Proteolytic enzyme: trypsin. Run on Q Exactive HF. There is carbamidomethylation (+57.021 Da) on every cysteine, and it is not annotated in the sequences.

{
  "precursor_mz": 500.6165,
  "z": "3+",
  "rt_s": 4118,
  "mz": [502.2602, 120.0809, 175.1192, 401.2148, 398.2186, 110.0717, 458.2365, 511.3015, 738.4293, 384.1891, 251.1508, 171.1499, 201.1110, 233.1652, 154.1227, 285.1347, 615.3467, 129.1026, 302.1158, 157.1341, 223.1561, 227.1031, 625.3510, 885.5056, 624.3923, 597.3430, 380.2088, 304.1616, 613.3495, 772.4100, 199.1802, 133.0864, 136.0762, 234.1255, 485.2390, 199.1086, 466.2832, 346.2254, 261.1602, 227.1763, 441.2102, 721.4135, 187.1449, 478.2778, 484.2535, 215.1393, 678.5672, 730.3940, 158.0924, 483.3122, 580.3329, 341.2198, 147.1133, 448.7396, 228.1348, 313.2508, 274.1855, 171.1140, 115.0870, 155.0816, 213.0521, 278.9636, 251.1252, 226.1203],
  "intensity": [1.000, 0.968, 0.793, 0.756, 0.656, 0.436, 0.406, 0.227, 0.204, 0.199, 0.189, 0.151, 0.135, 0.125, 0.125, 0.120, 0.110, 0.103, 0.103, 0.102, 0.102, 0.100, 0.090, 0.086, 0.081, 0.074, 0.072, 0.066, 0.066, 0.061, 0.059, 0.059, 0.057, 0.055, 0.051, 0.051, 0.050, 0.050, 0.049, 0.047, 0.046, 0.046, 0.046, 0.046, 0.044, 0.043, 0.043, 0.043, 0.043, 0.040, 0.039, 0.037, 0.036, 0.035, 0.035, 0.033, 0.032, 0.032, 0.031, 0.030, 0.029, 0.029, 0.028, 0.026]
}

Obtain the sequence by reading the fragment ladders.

Precursor neutral mass is 1498.828 Da (m/z 500.6165, charge state 3+).

y series, C-terminal residue first, counted from water plus a proton (19.018):
y1 175.1192: +156.1014 = R
y2 304.1616: +129.0424 = E
y3 401.2148: +97.0532 = P
y4 502.2602: +101.0454 = T
y5 615.3467: +113.0865 = L/I
From the final y ion to the whole peptide (MH+): 884.49 = a gap of unknown composition

Starting from a proton (1.007), the b series reads from the N-terminus:
b2 261.1602: +260.1529 = a gap, perhaps F + L/I
b3 398.2186: +137.0584 = H
b4 511.3015: +113.0829 = L/I
b5 624.3923: +113.0908 = L/I
b6 738.4293: +114.0370 = N
b7 885.5056: +147.0763 = F

So far the sequence reads <gap 260.1529>HLLNFLTPER, with masses in place of the unread parts. L is written for L/I.

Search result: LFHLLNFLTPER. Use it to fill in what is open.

Gap 260.1529 -> LF (260.152)
The peptide's calculated mass is 1498.830 Da.

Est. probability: 99%
Fragment matches: immonium H 110.0717, immonium F 120.0809, y1-NH3 158.0924, int. TP-CO 171.1140, y1 175.1192, int. LT-CO 187.1449, int. TP 199.1086, int. LL-CO 199.1802, y3++ 201.1110, int. LT 215.1393, int. HL-CO 223.1561, int. PE 227.1031, int. LL 227.1763, int. LN 228.1348, a2 233.1652, int. HL 251.1508, b2 261.1602, int. FH 285.1347, y2 304.1616, int. LLN 341.2198, b3-H2O 380.2088, y3-NH3 384.1891, b3 398.2186, y3 401.2148, int. HLLN 478.2778, a4 483.3122, y4-H2O 484.2535, y4-NH3 485.2390, y4 502.2602, b4 511.3015, y5 615.3467, b5 624.3923, b6 738.4293, b7 885.5056